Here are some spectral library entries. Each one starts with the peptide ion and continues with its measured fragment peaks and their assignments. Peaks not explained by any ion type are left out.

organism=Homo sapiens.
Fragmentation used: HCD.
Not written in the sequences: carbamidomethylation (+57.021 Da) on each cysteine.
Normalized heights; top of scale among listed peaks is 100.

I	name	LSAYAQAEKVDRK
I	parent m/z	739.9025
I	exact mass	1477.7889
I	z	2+
[129.102, 20] [y1-H2O]
[136.076, 42] [imm Y]
[173.129, 6] [a2]
[183.113, 26] [b2-H2O]
[200.103, 30] [internal AQ]
[201.123, 19] [b2]
[207.113, 16] [internal AY-CO]
[235.107, 10] [internal AY]
[254.150, 63] [b3-H2O]
[272.160, 27] [b3]
[303.214, 41] [y2]
[306.145, 7] [internal AYA]
[322.140, 16] [internal SAY]
[393.176, 15] [internal SAYA]
[407.228, 21] [a4]
[418.243, 7] [y3]
[435.226, 7] [b4]
[478.263, 7] [y8-H2O++]
[487.277, 8] [y8++]
[488.250, 7] [b5-H2O]
[517.312, 25] [y4]
[522.794, 34] [y9++]
[595.813, 6] [y10-NH3++]
[604.325, 49] [y10++]
[631.334, 7] [y11-NH3++]
[639.844, 41] [y11++]
[645.404, 35] [y5]
[666.853, 8] [b12++]
[667.351, 9] [b12++ M+1]
[674.352, 8] [y12-H2O++]
[683.356, 41] [y12++]
[705.350, 7] [b7]
[730.902, 32] [p-H2O++]
[731.396, 41] [p-NH3++]
[774.447, 39] [y6]
[845.481, 76] [y7]
[956.521, 23] [y8-NH3]
[973.542, 71] [y8]
[1044.583, 100] [y9]
[1176.600, 8] [b11]
[1207.646, 30] [y10]
[1278.701, 18] [y11]
[1365.739, 6] [y12]
Certainty: high